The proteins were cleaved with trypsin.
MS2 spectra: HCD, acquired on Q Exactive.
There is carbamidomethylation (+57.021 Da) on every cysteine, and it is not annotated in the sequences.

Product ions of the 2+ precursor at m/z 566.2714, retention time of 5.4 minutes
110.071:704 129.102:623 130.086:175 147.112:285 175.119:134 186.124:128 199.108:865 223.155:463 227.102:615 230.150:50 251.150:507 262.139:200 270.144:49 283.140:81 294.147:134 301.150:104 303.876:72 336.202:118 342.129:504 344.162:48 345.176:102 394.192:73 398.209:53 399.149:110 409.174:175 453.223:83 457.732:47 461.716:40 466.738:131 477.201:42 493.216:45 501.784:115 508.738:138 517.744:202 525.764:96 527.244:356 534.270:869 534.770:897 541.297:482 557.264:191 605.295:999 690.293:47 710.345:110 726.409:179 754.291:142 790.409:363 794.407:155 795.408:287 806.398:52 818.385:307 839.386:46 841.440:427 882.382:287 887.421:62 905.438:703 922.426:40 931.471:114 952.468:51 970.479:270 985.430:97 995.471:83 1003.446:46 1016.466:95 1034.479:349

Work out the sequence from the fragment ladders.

Precursor: m/z 566.2714; charge: 2+; neutral mass: 1130.528 Da.

Beginning at water plus a proton (19.018), read the y ions from the C-terminus:
y1 147.112: +128.094 = K
y2 262.139: +115.027 = D
y3 409.174: +147.035 = M(+15.99)
y5 605.295: +196.121 = a gap consistent with P + V
y7 790.409: +185.114 = a gap consistent with G + K
y8 905.438: +115.029 = D
y9 1034.479: +129.041 = E
What is left from the last y ion to MH+: 97.06 = P

For the b series, read from the N-terminus and start from a proton (1.007):
b2 227.102: +226.095 = a gap consistent with E + P
b3 342.129: +115.027 = D
b4 399.149: +57.020 = G
b5 527.244: +128.095 = K
b ion 985.430: +458.186 = a gap, not read here
From the last b ion to the whole peptide (MH+ - H2O): 128.09 = K

From these steps alone: PEDGK[196.121]M(ox)DK.

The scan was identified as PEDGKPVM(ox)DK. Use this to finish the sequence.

196.121 Da is PV, whose residues add up to 196.121.
Calculated mass 1130.528 Da; observed 1130.528 Da.

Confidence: very high
Annotated peaks: 147.112 = y(1) +K; 262.139 = y(2) +D; 409.174 = y(3) +M(ox); 605.295 = y(5) +PV; 790.409 = y(7) +GK; 905.438 = y(8) +D; 453.223 = y(8)^2; 1034.479 = y(9) +E; 517.744 = y(9)^2; 227.102 = b(2) +PE; 342.129 = b(3) +D; 399.149 = b(4) +G; 527.244 = b(5) +K; 985.430 = b(9); 493.216 = b(9)^2; 129.102 = y(1)-18; 130.086 = y(1)-17; 345.176 = y(3)-64; 541.297 = y(5)-64; 294.147 = y(5)-18^2; 726.409 = y(7)-64; 841.440 = y(8)-64; 887.421 = y(8)-18; 970.479 = y(9)-64; 1016.466 = y(9)-18; 508.738 = y(9)-18^2; 806.398 = b(8)-64; 199.108 = a(2); 534.270 = precursor-64^2; 557.264 = precursor-18^2; 186.124 = int(GK); 301.150 = int(DGK); 344.162 = int(PVM(ox)); 534.770 = precursor-64^2 M+1